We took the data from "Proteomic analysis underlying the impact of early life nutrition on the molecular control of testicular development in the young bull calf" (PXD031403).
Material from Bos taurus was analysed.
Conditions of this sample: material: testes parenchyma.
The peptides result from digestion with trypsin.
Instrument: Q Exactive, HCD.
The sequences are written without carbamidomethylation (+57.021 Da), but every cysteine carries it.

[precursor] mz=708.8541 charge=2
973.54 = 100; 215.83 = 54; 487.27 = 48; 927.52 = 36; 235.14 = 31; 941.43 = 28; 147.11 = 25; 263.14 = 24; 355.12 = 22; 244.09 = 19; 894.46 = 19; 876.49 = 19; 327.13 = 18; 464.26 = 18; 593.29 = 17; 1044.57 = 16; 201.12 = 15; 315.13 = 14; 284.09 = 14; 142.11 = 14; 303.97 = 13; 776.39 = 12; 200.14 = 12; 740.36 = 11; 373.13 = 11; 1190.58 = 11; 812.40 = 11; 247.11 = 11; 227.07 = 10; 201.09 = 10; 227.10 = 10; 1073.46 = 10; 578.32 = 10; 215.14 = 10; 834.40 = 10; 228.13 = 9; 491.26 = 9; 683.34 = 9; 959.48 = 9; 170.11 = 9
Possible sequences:
#1 EDGAAPPDASVFIK, probability 0.90
Modifications: none
Chemical formula: C63H97N15O22
Calculated mass: 1415.6933 Da
Backbone bonds with an ion: 4 of 13
Protein match: Tetratricopeptide repeat domain 33 (TTC33, A0ABI0P5Q1)
Species: Bos taurus
Order taken from the database: E1-A4, P7-I13
Assigned peaks: 147.11 y1, 227.07 b2-H2O, 244.09 int. DGA, 284.09 b3-H2O, 315.13 int. DGAA, 355.12 b4-H2O, 373.13 b4, 487.27 y9 2+, 876.49 y8, 973.54 y9, 1044.57 y10